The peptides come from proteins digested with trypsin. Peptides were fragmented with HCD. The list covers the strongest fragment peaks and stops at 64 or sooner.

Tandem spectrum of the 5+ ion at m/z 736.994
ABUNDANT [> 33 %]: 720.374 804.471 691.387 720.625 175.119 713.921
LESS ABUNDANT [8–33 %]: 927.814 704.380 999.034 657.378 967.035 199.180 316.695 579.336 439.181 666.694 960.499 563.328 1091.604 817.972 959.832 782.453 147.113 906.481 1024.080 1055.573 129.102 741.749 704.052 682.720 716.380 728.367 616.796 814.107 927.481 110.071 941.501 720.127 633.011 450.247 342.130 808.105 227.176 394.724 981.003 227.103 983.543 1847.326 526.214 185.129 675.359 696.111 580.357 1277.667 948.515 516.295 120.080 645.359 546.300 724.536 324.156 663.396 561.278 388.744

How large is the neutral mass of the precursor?
Multiplying (m/z − 1.00728) by 5 gives a neutral mass of 3679.934 Da.

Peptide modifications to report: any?
Yes; oxidation on M18.

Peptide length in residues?
Peptide length = 33 residues.

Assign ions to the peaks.
175.119 y1 +R, 316.695 y5++, 579.336 y10++, 657.378 y12++ +GV, 713.921 y13++ +L, 782.453 y14++ +H, 817.972 y15++ +A, 948.515 y17++ +NM[Oxidation], 999.034 y18++ +T, 1055.573 y19++ +I, 704.052 y19+++, 741.749 y20+++ +I, 1277.667 y23++ +DSE, 927.481 y25+++ +PE, 959.832 y26+++ +P, 227.176 b2 +LI, 563.328 b5 +QHA, 691.387 b6 +Q, 804.471 b7 +I, 967.035 y18-CH4SO++, 546.300 b5-NH3, 199.180 a2, 663.396 a6, 227.103 PE internal, 324.156 PPE internal, 342.130 PED internal, 439.181 PPED internal, 450.247 IQHA internal, 526.214 PPEDS internal, 110.071 imm. H, 927.814 y25+++ M+1

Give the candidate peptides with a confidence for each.
LIQHAQIPPEDSEIITNM[Oxidation]AHLGVPIVTDSTLRR
Estimated confidence: 0.99

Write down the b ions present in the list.
b2, b5, b6 and b7.

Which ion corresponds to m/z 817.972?
mz=817.972; ion=y15++; description=the last 15 residues (AHLGVPIVTDSTLRR), charge 2+